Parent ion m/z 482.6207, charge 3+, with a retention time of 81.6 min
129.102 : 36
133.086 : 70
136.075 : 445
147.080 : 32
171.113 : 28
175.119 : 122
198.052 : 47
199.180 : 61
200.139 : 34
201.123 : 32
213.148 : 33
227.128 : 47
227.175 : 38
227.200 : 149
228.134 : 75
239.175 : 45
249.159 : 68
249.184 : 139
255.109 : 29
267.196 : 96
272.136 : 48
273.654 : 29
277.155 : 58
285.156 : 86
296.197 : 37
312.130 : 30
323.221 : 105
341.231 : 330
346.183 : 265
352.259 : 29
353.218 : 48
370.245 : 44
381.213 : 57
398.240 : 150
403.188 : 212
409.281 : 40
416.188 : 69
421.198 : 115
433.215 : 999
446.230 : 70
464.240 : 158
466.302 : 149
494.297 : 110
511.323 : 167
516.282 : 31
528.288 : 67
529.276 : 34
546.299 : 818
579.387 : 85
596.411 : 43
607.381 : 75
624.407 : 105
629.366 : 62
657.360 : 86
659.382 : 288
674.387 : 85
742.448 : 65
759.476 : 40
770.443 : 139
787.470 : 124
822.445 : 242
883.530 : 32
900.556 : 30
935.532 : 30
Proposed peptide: LGLNLLYLLSGNR
Estimated confidence: 0.99
Formula: C66H112N18O18
Calculated monoisotopic mass: 1444.8402 Da
Explained intensity: 68%
Bonds covered: 9 of 12
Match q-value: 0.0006
From protein: 26S proteasome non-ATPase regulatory subunit 8 (Rpn12, Q9V436)
Species: Drosophila melanogaster
Precursor neutral mass: 1444.840 Da
Specificity: one end was not made by the enzyme
Stretches of unproven order: L1-G2, L3-N4, G11-N12
Annotation:
129.102 : 36 = unknown
133.086 : 70 = unknown
136.075 : 445 = Imm-Y
147.080 : 32 = unknown
171.113 : 28 = b2
175.119 : 122 = y1
198.052 : 47 = unknown
199.180 : 61 = internal LL-CO
200.139 : 34 = internal LN-CO
201.123 : 32 = internal LS
213.148 : 33 = unknown
227.128 : 47 = unknown
227.175 : 38 = internal LL
227.200 : 149 = unknown
228.134 : 75 = internal LN
239.175 : 45 = unknown
249.159 : 68 = internal LY-CO
249.184 : 139 = unknown
255.109 : 29 = unknown
267.196 : 96 = unknown
272.136 : 48 = y2-NH3
273.654 : 29 = y5^2
277.155 : 58 = internal LY
285.156 : 86 = internal GLN
296.197 : 37 = unknown
312.130 : 30 = unknown
323.221 : 105 = unknown
341.231 : 330 = unknown
346.183 : 265 = y3
352.259 : 29 = unknown
353.218 : 48 = unknown
370.245 : 44 = a4
381.213 : 57 = b4-NH3
398.240 : 150 = b4
403.188 : 212 = unknown
409.281 : 40 = unknown
416.188 : 69 = y4-NH3
421.198 : 115 = unknown
433.215 : 999 = y4
446.230 : 70 = unknown
464.240 : 158 = unknown
466.302 : 149 = unknown
494.297 : 110 = b5-NH3
511.323 : 167 = b5
516.282 : 31 = unknown
528.288 : 67 = y5-H2O
529.276 : 34 = y5-NH3
546.299 : 818 = y5
579.387 : 85 = unknown
596.411 : 43 = a6
607.381 : 75 = b6-NH3
624.407 : 105 = b6
629.366 : 62 = y11-H2O^2
657.360 : 86 = unknown
659.382 : 288 = y6
674.387 : 85 = unknown
742.448 : 65 = unknown
759.476 : 40 = a7
770.443 : 139 = b7-NH3
787.470 : 124 = b7
822.445 : 242 = y7
883.530 : 32 = b8-NH3
900.556 : 30 = b8
935.532 : 30 = y8

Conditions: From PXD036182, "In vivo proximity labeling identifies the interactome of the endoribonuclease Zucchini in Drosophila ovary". The sample comes from Drosophila melanogaster. Sample conditions: material: ovary; genotype: transgenic Zucchini-TurboID; treatment: bait: Zucchini-TurboID; extract: streptavidin-enriched biotinylated peptides. Proteolytic enzyme: trypsin. Acquired on Orbitrap Eclipse with HCD.